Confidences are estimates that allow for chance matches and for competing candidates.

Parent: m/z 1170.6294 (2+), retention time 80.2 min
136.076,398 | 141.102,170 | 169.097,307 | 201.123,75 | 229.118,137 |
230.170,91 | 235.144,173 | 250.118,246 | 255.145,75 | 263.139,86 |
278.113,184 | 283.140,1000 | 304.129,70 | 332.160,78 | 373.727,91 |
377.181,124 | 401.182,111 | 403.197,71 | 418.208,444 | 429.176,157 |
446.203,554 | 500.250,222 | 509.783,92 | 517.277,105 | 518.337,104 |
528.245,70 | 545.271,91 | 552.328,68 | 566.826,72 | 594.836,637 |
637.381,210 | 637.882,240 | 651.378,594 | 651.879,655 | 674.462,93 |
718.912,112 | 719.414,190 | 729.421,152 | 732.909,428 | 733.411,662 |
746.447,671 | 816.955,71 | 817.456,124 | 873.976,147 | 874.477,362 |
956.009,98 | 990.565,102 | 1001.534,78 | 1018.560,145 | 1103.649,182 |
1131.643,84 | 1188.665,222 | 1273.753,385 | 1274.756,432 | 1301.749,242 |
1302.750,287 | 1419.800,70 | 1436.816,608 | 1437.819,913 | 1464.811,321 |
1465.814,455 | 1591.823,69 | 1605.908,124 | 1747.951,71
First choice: [+304.2071]-GRLDSGQLGLYPANYVEAI
Probability: 99%
PTMs: a TMTpro tag on the N-terminus | Matched intensity: 70% | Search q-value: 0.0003 | Neutral mass: 2339.244 Da
Ions assigned:
imm Y: 136.076
internal PAN: 283.140
internal YPA: 332.160
internal NYV: 377.181
internal YPAN: 446.203
b2: 518.337
internal PANYV: 545.271
b9++: 594.836
b10++: 651.378
b10++ M+1: 651.879
b4-NH3: 729.421
b11++: 732.909
b11++ M+1: 733.411
b4: 746.447
b13++: 816.955
b13++ M+1: 817.456
b14++: 873.976
a7: 990.565
b7-NH3: 1001.534
b7: 1018.560
a8: 1103.649
b8: 1131.643
b9: 1188.665
a10: 1273.753
a10 M+1: 1274.756
b10: 1301.749
b10 M+1: 1302.750
a11: 1436.816
a11 M+1: 1437.819
b11: 1464.811
b11 M+1: 1465.814

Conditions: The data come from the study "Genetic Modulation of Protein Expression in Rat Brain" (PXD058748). Sample from Rattus norvegicus. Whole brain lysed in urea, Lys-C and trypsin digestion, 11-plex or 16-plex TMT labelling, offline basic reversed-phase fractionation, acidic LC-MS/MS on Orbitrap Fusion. Conditions of this sample: material: whole brain. For digestion, trypsin was used. Acquisition details: instrument Orbitrap Fusion, fragmentation HCD.